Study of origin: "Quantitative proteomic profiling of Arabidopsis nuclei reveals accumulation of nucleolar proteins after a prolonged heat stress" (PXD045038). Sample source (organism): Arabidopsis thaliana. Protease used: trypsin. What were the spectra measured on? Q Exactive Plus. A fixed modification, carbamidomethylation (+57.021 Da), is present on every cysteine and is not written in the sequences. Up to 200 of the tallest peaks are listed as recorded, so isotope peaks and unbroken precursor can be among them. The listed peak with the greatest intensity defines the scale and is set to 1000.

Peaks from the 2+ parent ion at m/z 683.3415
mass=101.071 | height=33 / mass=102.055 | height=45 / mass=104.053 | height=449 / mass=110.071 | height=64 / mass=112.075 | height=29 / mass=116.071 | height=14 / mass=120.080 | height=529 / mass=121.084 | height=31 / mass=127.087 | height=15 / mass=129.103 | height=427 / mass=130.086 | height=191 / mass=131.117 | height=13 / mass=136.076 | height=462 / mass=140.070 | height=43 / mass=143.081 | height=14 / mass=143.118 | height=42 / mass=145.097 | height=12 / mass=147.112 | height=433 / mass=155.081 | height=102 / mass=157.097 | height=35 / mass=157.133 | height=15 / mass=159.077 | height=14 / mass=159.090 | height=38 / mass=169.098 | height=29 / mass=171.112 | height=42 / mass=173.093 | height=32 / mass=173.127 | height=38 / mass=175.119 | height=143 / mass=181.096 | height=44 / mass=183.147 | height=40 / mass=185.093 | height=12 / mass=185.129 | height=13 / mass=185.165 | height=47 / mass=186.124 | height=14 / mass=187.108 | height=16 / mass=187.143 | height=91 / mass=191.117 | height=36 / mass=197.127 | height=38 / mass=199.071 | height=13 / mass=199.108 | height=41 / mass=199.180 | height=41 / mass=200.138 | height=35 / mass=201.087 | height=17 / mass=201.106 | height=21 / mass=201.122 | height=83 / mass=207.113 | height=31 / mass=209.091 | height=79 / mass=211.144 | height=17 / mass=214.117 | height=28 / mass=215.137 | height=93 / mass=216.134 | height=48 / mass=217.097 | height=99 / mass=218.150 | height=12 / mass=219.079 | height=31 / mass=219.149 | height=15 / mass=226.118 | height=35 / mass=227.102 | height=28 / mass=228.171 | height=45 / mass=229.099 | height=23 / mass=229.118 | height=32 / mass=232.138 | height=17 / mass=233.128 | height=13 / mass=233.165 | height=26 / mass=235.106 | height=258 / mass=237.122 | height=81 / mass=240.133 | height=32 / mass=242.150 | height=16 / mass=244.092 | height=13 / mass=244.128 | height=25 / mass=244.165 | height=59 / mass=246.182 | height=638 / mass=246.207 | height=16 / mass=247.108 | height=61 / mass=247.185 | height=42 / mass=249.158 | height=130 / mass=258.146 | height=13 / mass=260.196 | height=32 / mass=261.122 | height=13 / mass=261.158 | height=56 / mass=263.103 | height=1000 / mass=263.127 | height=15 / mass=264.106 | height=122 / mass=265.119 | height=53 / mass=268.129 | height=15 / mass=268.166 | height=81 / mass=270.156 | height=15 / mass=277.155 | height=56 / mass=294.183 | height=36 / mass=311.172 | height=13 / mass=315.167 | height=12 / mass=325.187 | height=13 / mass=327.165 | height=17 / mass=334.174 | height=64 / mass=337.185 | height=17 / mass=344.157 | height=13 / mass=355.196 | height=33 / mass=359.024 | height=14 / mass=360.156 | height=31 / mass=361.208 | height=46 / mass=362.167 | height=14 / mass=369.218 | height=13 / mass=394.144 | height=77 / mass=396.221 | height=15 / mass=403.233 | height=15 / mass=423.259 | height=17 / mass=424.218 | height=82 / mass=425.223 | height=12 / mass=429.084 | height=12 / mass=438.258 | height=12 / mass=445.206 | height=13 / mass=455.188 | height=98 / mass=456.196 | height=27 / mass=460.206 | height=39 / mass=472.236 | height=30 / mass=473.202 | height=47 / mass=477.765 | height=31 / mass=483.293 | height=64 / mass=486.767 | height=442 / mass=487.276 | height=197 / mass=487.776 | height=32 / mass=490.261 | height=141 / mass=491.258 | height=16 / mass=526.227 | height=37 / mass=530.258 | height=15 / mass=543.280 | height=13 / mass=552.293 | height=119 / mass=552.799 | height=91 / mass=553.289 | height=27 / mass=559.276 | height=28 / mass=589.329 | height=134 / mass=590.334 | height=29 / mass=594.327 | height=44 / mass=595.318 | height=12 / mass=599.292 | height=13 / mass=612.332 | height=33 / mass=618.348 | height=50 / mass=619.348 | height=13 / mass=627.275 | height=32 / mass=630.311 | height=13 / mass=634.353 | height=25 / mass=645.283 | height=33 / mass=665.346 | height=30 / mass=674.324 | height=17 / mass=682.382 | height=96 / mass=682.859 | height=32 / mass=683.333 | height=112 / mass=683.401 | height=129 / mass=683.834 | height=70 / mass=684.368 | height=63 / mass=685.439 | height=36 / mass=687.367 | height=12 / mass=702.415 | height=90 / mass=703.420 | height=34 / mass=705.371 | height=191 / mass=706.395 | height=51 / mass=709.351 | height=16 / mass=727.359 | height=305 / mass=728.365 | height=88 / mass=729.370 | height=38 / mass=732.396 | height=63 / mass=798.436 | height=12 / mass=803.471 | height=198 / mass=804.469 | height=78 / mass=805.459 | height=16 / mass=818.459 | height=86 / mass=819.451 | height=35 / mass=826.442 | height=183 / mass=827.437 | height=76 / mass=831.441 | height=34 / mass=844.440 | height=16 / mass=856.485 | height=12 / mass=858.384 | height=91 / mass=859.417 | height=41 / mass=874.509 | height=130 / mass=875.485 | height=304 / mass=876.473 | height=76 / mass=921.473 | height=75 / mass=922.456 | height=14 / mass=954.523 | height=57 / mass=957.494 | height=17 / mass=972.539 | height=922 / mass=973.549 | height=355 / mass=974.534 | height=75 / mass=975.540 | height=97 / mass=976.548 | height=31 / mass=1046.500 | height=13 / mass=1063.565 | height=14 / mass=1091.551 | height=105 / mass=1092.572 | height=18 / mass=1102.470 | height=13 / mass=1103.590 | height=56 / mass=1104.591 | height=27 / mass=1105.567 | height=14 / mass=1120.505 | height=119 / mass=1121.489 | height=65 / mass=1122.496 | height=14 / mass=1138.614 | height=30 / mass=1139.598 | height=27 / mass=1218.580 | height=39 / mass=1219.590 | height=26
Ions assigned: {"147.112": "y1", "246.182": "y2", "361.208": "y3", "618.348": "y5", "705.371": "y6", "818.459": "y7", "875.485": "y8", "972.539": "y9", "486.767": "y9 2+", "1103.590": "y10", "552.293": "y10 2+", "263.103": "b2", "394.144": "b3", "1120.505": "b10", "129.103": "y1-H2O", "130.086": "y1-NH3", "228.171": "y2-H2O", "472.236": "y4-H2O", "687.367": "y6-H2O", "954.523": "y9-H2O", "477.765": "y9-H2O 2+", "235.106": "a2", "127.087": "internal-PG-CO", "143.118": "internal-GL-CO", "155.081": "internal-PG", "171.112": "internal-GL", "173.127": "internal-LS-CO", "201.106": "internal-MP-CO", "201.122": "internal-LS", "216.134": "internal-SK", "229.099": "internal-MP", "240.133": "internal-KE-H2O", "258.146": "internal-KE", "268.166": "internal-PGL", "355.196": "internal-PGLS", "460.206": "internal-SKED", "483.293": "internal-PGLSK", "612.332": "internal-PGLSKE", "102.055": "imm. E", "104.053": "imm. M", "120.080": "imm. F", "121.084": "imm. F 13C", "247.185": "y2 13C", "264.106": "b2 13C", "552.799": "y10 2+ 13C", "619.348": "y5 13C", "973.549": "y9 13C", "1104.591": "y10 13C"}
Best candidate: FDMPGLSKEDVK
Estimated probability: 99%
Monoisotopic mass: 1364.6646 Da; Precursor error: +2.8 ppm; Share of listed intensity explained: 53%; Measured neutral mass: 1364.668 Da; Order taken from the database: F1-D2, K8-E9